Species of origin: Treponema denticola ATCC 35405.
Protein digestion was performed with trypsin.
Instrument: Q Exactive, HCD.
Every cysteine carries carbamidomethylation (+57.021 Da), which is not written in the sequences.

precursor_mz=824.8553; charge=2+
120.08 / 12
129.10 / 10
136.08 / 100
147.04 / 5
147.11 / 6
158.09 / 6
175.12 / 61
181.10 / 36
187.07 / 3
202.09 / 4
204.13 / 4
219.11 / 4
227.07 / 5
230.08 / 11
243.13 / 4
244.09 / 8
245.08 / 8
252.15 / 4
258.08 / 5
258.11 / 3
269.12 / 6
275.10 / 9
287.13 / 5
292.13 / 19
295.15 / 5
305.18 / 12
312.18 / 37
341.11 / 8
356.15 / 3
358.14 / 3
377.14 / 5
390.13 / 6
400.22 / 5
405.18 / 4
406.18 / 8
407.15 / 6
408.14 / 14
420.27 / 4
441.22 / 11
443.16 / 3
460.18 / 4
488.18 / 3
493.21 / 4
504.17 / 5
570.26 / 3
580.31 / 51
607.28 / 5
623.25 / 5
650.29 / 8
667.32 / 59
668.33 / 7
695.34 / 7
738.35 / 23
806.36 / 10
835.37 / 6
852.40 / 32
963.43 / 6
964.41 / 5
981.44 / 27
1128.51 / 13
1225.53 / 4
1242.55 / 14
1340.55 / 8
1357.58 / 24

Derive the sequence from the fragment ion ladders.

Precursor (2+) at m/z 824.8553: neutral mass 1647.696 Da.

We read the y series from the C-terminus, starting from water plus a proton (19.018):
y1 175.12: +156.10 = R
y2 312.18: +137.06 = H
y3 441.22: +129.04 = E
y4 570.26: +129.04 = E
y5 667.32: +97.06 = P
y6 738.35: +71.03 = A
y7 852.40: +114.05 = N
y8 981.44: +129.04 = E
y9 1128.51: +147.07 = F
y10 1242.55: +114.04 = N
y11 1357.58: +115.03 = D
Going from the last y ion to the whole peptide (MH+): 291.12 = a gap (could be Q + Y, in either order)

Reading, N- to C-terminus: [291.12 Da]DNFENAPEEHR (unresolved stretches are given as masses).

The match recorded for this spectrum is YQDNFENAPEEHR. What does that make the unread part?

291.12 = YQ (calculated 291.122)
Peptide mass: 1647.691 Da (calculated).

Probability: 99%
Assigned peaks:
120.08 imm(F)
136.08 imm(Y)
158.09 y1-NH3
175.12 y1
230.08 DN internal
244.09 QD internal
275.10 b2-NH3
292.13 b2
295.15 y2-NH3
312.18 y2
356.15 PEE internal
358.14 QDN internal
390.13 b3-NH3
441.22 y3
504.17 b4-NH3
570.26 y4
650.29 y5-NH3
667.32 y5
738.35 y6
835.37 y7-NH3
852.40 y7
963.43 y8-H2O
964.41 y8-NH3
981.44 y8
1128.51 y9
1225.53 y10-NH3
1242.55 y10
1340.55 y11-NH3
1357.58 y11